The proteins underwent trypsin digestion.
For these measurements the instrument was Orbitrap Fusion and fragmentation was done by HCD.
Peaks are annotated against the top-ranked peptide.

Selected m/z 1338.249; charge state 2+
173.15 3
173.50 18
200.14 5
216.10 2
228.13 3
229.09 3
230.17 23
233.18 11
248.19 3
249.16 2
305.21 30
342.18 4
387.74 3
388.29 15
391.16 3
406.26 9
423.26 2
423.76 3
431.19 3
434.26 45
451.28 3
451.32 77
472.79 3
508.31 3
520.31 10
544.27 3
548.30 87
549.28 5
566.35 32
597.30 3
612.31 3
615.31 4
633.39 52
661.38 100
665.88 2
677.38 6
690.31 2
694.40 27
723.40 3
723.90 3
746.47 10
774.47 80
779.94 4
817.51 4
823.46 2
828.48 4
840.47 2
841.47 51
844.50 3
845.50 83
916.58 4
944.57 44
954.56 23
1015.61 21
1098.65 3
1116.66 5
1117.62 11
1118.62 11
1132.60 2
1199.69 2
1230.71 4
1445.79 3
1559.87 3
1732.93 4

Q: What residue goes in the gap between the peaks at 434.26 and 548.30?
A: The observed gap, 114.04, agrees with the residue mass of asparagine (N), 114.04.

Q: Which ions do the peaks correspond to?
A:
200.14,internal-NI-CO
216.10,internal-TN
228.13,internal-NI
229.09,internal-NN
305.21,cleaved tag
342.18,internal-NNL
391.16,internal-FQD
406.26,a(1)
431.19,internal-TTNN
434.26,b(1)
451.32,y(1)
520.31,a(2)
548.30,b(2)
566.35,y(2)
633.39,a(3)
661.38,b(3)
677.38,y(3)-NH3
694.40,y(3)
746.47,a(4)
774.47,b(4)
817.51,a(5)
823.46,y(4)-H2O
828.48,b(5)-NH3
841.47,y(4)
845.50,b(5)
916.58,a(6)
944.57,b(6)
954.56,y(5)
1015.61,b(7)
1098.65,b(8)-H2O
1116.66,b(8)
1117.62,y(6)
1118.62,y(6) M+1
1199.69,b(9)-H2O
1230.71,y(7)
1445.79,b(11)

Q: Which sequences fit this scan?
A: [TMTpro]-ENIIAVATTNNLYIFQDK[TMTpro] 99%

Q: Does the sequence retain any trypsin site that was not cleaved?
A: None present.

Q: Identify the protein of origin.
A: Serine/threonine-protein phosphatase 2A 55 kDa regulatory subunit B alpha isoform (Ppp2r2a, P36876), residues 428 to 445.

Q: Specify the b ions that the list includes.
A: b1, b2, b3, b4, b5, b6, b7, b8 and b11.

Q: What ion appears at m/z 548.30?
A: m/z 548.30 is assigned as b(2), that is, the first 2 residues (EN), charge 1+.